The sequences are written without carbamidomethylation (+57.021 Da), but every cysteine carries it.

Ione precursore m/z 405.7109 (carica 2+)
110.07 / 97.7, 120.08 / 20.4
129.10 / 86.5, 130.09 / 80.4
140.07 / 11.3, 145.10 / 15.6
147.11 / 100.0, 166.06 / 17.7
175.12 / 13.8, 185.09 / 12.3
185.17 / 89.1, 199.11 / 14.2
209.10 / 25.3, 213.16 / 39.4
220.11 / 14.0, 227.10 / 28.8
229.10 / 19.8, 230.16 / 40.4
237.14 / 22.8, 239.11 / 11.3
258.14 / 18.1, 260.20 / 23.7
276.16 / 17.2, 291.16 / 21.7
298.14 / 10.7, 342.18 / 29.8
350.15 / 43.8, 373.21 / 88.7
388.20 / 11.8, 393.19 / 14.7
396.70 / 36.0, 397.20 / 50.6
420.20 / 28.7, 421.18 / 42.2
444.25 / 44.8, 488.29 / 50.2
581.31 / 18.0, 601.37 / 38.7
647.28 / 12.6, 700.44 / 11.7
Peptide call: QTHAPEK, 0.99
Modifications: none
Precursor error: +5.0 ppm
Share of listed intensity explained: 64%
Cleavages seen: 5 of 6
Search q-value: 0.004
Order taken from the database: Q1-T2
Assigned peaks: y1+ at 147.11, y2+ at 276.16, y3+ at 373.21, y4+ at 444.25, y5+ at 581.31, y5++ at 291.16, y1-H2O+ at 129.10, y1-NH3+ at 130.09, y2-H2O+ at 258.14, b3-NH3+ at 350.15, b4-H2O+ at 420.20, b4-NH3+ at 421.18, b6-NH3+ at 647.28, precursor-H2O++ at 396.70, precursor-NH3++ at 397.20, internal PE-CO at 199.11, internal HA at 209.10, internal PE at 227.10, internal TH at 239.11, internal APE at 298.14, Imm-H at 110.07

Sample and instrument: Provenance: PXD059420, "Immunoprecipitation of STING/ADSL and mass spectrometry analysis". This one is from Homo sapiens. Sample conditions: strain: BT-549; material: cells; genotype: Flag-STING expression; treatment: anti-Flag immunoprecipitation. The proteins were cleaved with trypsin. For these measurements the instrument was LTQ Orbitrap Elite and fragmentation was done by HCD.